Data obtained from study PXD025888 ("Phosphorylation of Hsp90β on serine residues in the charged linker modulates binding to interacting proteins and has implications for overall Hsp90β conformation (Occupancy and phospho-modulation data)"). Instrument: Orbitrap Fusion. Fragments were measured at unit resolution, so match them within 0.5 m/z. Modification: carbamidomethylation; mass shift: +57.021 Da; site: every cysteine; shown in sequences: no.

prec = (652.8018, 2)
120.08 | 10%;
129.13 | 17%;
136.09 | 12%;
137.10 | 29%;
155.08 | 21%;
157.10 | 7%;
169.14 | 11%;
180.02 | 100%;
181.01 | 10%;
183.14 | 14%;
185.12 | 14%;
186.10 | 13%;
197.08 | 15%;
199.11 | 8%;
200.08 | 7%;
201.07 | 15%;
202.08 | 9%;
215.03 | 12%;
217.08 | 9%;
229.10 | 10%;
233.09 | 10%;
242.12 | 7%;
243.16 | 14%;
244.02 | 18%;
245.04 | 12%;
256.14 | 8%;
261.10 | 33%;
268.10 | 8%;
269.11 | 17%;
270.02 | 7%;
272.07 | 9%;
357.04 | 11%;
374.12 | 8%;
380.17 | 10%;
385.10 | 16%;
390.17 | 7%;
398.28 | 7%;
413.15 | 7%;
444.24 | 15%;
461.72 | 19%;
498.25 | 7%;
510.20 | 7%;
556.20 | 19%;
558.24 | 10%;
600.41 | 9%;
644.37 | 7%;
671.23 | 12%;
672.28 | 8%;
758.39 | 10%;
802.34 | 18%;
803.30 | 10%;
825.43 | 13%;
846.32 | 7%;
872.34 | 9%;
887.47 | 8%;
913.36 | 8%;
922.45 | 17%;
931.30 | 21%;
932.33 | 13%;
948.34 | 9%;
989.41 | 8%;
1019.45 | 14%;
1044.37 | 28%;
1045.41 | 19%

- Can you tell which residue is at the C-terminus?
  K, that is, lysine.

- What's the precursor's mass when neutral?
  That works out to 1303.589 Da: (m/z − 1.00728) × 2.

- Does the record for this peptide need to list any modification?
  Yes, it is modified: oxidation on M2 and a heavy SILAC label on K11.

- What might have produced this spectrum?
  LM[Oxidation]IEMDGTENK[Label:13C(6)15N(2)]
Certainty: 0.99
Competing matches: nothing close

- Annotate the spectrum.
  m/z 137.10: y1-H2O
m/z 155.08: y1
m/z 233.09: a2
m/z 261.10: b2
m/z 269.11: y2
m/z 374.12: b3
m/z 380.17: y3-H2O
m/z 398.28: y3
m/z 556.20: y5
m/z 671.23: y6
m/z 802.34: y7
m/z 803.30: y7+i
m/z 913.36: y8-H2O
m/z 931.30: y8
m/z 932.33: y8+i
m/z 1044.37: y9
m/z 1045.41: y9+i

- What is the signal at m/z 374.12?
  m/z 374.12 represents b3, namely the first 3 residues (LMI), charge 1+.